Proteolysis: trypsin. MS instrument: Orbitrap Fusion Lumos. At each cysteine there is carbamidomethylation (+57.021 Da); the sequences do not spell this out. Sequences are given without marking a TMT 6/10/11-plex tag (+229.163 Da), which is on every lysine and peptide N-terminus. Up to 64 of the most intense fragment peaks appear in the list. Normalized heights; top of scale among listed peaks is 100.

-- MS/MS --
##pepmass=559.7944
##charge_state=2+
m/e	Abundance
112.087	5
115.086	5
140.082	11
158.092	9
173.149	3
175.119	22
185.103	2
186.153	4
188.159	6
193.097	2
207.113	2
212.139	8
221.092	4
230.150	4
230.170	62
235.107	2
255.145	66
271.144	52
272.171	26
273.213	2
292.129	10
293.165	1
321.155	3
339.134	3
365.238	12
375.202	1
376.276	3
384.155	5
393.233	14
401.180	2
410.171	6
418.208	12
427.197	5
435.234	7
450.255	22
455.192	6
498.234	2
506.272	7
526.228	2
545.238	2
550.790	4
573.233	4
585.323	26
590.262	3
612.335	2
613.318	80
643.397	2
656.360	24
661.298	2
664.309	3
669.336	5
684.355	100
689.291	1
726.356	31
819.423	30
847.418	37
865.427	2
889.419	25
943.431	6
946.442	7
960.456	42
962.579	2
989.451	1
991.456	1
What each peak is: {"175.119": "y1 +R", "272.171": "y2 +P", "435.234": "y3 +Y", "506.272": "y4 +A", "669.336": "y5 +Y", "726.356": "y6 +G", "393.233": "b1 +Y", "450.255": "b2 +G", "613.318": "b3 +Y", "684.355": "b4 +A", "847.418": "b5 +Y", "158.092": "y1-NH3", "255.145": "y2-NH3", "418.208": "y3-NH3", "365.238": "a1", "585.323": "a3", "656.360": "a4", "819.423": "a5", "550.790": "precursor-H2O²⁺", "193.097": "internal GY-CO", "207.113": "internal YA-CO", "221.092": "internal GY", "235.107": "internal YA", "292.129": "internal GYA", "455.192": "internal GYAY", "112.087": "imm R-NH3", "230.170": "whole tag"}
Top hit: YGYAYPR
Estimated probability: 0.99
Monoisotopic mass: 1117.5759 Da | Intensity explained: 73% | Bond coverage: 6 of 6 | Precursor neutral mass: 1117.574 Da | Order taken from the database: none